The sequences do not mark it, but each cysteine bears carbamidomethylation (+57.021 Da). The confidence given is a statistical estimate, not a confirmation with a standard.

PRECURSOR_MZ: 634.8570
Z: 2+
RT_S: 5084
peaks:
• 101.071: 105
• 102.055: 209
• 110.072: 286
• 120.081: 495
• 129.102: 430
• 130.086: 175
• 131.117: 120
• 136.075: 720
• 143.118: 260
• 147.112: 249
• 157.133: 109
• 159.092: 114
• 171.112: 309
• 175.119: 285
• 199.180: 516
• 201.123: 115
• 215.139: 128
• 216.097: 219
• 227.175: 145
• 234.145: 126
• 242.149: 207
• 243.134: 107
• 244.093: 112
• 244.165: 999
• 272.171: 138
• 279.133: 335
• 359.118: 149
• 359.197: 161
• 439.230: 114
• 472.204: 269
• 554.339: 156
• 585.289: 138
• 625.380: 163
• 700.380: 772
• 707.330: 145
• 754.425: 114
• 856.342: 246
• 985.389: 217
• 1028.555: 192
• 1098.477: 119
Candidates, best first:
1. ILDNEIIVDPK (0.99)
Mods: none
Calculated monoisotopic mass: 1267.7024 Da
Matched intensity: 35%
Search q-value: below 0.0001
Protein: Uncharacterized protein (LOC100818487, C6TK03)
Taxon: Glycine max
Measured neutral mass: 1267.699 Da
Marked peaks: 244.165 = y2, 199.180 = a2, 129.102 = y1-H2O, 472.204 = internal-LDNE, 147.112 = y1, 102.055 = imm. E, 130.086 = y1-NH3, 359.197 = y3, 359.118 = internal-DNE, 227.175 = b2, 585.289 = b5
Probably mixed in: RVGAGLAENQSLSEAWSK/3 at m/z 635.00, with 234.145 = y2, 554.339 = b6, 625.380 = b7, 707.330 = y6, 754.425 = b8

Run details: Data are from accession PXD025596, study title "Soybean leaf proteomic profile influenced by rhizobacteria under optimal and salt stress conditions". The sample originates from Glycine max. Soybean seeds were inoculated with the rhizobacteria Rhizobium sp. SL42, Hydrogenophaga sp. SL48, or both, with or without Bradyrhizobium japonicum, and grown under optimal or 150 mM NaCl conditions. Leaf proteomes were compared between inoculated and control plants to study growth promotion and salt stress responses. The enzyme used for digestion was trypsin. Tandem mass spectra were obtained on Q Exactive HF.